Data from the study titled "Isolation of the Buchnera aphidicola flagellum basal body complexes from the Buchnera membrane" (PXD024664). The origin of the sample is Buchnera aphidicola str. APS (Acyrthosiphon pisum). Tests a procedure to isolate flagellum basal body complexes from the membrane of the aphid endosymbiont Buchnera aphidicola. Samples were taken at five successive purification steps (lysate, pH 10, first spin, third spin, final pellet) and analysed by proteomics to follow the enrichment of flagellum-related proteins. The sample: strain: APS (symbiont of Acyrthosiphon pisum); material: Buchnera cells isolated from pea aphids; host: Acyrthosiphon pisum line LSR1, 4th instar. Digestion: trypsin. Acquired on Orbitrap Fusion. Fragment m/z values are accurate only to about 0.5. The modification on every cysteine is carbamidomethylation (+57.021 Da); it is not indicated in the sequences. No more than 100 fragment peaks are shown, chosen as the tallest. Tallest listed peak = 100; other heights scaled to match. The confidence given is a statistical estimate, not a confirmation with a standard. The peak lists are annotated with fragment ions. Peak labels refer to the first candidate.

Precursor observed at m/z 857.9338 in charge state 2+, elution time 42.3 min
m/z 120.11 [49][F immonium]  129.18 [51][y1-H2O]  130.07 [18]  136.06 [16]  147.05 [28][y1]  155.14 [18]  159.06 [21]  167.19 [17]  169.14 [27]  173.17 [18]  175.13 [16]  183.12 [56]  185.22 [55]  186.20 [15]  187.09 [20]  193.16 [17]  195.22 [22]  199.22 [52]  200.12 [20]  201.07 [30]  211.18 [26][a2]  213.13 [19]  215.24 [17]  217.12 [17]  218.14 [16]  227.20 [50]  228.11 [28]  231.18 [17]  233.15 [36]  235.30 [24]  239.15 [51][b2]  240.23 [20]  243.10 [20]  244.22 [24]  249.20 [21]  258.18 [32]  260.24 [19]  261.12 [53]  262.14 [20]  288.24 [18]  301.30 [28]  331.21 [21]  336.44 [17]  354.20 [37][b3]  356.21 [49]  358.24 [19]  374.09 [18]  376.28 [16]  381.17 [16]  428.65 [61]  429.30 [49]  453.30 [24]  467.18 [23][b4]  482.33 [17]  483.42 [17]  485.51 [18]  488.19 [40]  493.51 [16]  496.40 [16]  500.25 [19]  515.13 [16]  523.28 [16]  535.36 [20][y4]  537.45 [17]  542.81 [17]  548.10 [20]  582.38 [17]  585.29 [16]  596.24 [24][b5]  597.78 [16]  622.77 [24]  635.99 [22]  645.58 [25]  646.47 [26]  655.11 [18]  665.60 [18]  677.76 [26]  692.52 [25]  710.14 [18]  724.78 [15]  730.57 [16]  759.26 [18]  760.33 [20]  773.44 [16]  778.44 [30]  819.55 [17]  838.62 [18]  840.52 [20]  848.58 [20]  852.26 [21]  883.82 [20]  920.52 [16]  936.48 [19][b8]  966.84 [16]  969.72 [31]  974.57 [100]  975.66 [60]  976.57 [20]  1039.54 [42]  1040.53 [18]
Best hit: THDIEINLEDFIQK
Confidence: 90%
Other possibilities: -
Modifications: none | Precursor mass error: -2.5 ppm | Bond coverage: 7 of 13 | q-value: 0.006 | Protein: Methionine--tRNA ligase (metG, P57210) | Residues: 367-380 | Observed mass: 1713.853 Da